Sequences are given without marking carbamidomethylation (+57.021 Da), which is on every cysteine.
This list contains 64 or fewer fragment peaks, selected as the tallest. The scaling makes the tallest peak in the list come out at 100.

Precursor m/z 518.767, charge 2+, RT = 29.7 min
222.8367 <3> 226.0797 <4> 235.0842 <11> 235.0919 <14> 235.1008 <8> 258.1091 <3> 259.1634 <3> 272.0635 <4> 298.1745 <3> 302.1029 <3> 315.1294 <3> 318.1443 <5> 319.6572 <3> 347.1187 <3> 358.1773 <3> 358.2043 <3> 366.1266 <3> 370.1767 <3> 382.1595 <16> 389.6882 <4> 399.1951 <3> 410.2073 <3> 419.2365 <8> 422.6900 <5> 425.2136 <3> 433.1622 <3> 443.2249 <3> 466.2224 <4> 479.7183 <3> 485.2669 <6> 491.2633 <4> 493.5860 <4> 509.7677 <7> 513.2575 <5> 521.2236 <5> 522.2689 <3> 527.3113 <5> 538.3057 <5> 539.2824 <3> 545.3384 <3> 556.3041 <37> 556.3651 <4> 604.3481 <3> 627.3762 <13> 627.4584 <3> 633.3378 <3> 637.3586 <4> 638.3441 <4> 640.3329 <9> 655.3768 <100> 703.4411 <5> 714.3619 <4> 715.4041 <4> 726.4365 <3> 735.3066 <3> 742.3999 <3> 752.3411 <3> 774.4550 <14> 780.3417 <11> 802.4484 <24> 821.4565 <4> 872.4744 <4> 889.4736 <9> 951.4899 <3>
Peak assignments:
y2: 235.0919
y3: 382.1595
b4: 485.2669
b5: 556.3041
b6: 655.3768
b7: 802.4484
b8: 889.4736
b5-H2O: 538.3057
b5-NH3: 539.2824
b6-H2O: 637.3586
b6-NH3: 638.3441
a6: 627.3762
prec-H2O 2+: 509.7677
Best candidate: KQDLAVFSE
Estimated confidence: 98%
Mods: none
Molecular formula: C46H73N11O16
Monoisotopic mass: 1035.5237 Da
Matched intensity: 52%
Cleavages seen: 5 of 8
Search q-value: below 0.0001
Termini: one end was not made by the enzyme
Residues whose order the peaks leave open: K1-L4

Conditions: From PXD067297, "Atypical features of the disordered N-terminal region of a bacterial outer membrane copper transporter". Biological source: Caulobacter vibrioides NA1000. Recorded for this sample: strain: NA1000; medium: PYE. Digested with trypsin. Source instrument: timsTOF Pro.